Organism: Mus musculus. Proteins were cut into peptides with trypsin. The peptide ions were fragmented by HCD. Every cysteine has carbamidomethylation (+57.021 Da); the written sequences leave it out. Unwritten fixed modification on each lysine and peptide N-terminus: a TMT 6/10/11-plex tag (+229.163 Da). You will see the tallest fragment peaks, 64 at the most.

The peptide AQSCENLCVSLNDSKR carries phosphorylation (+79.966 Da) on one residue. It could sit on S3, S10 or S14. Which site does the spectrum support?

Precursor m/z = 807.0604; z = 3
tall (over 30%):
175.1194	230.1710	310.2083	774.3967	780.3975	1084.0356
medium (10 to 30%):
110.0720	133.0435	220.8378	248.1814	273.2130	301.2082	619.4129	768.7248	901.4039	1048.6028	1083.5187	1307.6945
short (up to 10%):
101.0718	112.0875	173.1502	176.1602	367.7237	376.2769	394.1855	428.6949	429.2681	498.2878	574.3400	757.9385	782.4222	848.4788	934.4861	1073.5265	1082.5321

Putting the modification on S3 matches y8 2+ at 574.3400, y7 at 1048.6028 and y9 at 1307.6945; putting it on S10 does not. The fragment evidence, y3 2+ at 310.2083, y7 at 1048.6028 and y9 at 1307.6945, agrees with S3 but not with S14. The modification is assigned to S3: AQS[Phospho]CENLCVSLNDSKR.

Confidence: firm
Ions assigned: immonium Q at 101.0718; immonium R-NH3 at 112.0875; immonium C(cam) at 133.0435; y1 at 175.1194; cleaved tag at 230.1710; a1 at 273.2130; b1 at 301.2082; y3 2+ at 310.2083; y4 2+ at 367.7237; b2 at 429.2681; b3-H3PO4 at 498.2878; y8 2+ at 574.3400; y3 at 619.4129; parent-H3PO4 3+ at 774.3967; y5 at 848.4788; b6-H3PO4 at 901.4039; y7 at 1048.6028; y9 at 1307.6945